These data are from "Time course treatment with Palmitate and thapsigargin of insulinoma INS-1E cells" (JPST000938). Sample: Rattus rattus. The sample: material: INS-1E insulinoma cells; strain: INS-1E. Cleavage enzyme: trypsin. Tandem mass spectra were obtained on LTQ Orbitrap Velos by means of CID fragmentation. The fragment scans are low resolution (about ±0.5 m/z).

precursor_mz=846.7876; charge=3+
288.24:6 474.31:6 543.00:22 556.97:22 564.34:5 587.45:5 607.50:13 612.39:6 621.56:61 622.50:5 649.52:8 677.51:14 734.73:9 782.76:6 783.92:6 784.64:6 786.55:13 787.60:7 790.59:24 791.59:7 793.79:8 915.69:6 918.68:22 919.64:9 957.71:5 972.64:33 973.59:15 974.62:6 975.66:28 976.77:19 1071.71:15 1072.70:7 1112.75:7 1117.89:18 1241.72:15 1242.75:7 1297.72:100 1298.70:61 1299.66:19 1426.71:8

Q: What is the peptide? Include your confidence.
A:
* [+304.2054]-TGTLIQGHEPEVGEAQLGELR: 99%

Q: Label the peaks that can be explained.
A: 288.24 is y2 | 474.31 is y4 | 556.97 is b8++ | 564.34 is b3 | 587.45 is y5 | 621.56 is b9++ or y17+++ | 649.52 is y12++ or a4 | 677.51 is b4 | 734.73 is b11++ | 782.76 is y14++ | 783.92 is b12++ | 786.55 is y7 | 787.60 is y7 iso1 | 790.59 is b5 | 791.59 is b5 iso1 | 915.69 is y8 | 918.68 is b6 | 919.64 is b6 iso1 | 957.71 is b7-H2O | 972.64 is y9 | 973.59 is y9 iso1 | 975.66 is b7 | 1071.71 is y10 | 1072.70 is y10 iso1 | 1112.75 is b8 | 1241.72 is b9 | 1242.75 is b9 iso1 | 1297.72 is y12 | 1298.70 is y12 iso1 | 1426.71 is y13